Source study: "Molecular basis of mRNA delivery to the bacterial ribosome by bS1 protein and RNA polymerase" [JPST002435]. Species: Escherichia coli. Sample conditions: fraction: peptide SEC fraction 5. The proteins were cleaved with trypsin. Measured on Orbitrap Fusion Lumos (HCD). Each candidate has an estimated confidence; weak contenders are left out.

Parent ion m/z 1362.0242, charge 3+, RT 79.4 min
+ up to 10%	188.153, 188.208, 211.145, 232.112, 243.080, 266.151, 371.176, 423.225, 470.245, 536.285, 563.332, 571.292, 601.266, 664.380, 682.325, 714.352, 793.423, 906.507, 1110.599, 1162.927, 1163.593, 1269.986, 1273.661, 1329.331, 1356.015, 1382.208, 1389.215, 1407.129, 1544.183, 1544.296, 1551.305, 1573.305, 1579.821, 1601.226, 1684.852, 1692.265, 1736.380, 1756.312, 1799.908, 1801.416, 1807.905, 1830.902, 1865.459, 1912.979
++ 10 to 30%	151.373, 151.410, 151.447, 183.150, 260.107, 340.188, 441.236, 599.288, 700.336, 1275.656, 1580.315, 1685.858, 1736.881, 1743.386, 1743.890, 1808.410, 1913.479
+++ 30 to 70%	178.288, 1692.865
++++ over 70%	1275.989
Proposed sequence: VC(+57.02)PIETPEGPNIGLINSLSVYAQTNE(+14.02)YGFLETPYRK
Chance of being right: 35%
Also possible: none in contention
Neutral mass: 4083.051 Da
Ions assigned: {"232.112": "a2", "260.107": "b2", "340.188": "int(PIE)", "371.176": "int(C(+57.02)PI)", "441.236": "int(PIET)", "470.245": "b4", "563.332": "y4", "571.292": "a5", "599.288": "b5", "664.380": "y5", "682.325": "b6-H2O", "700.336": "b6", "793.423": "y6", "906.507": "y7", "1110.599": "y9", "1273.661": "y10", "1275.656": "y34³⁺", "1275.989": "y34³⁺ iso1", "1356.015": "p-H2O³⁺", "1389.215": "y24²⁺", "1551.305": "y27²⁺", "1579.821": "y28²⁺", "1580.315": "y28²⁺ iso1", "1692.865": "y30²⁺", "1743.386": "y31²⁺", "1743.890": "y31²⁺ iso1", "1807.905": "y32²⁺", "1808.410": "y32²⁺ iso1", "1830.902": "y15", "1912.979": "y34²⁺", "1913.479": "y34²⁺ iso1"}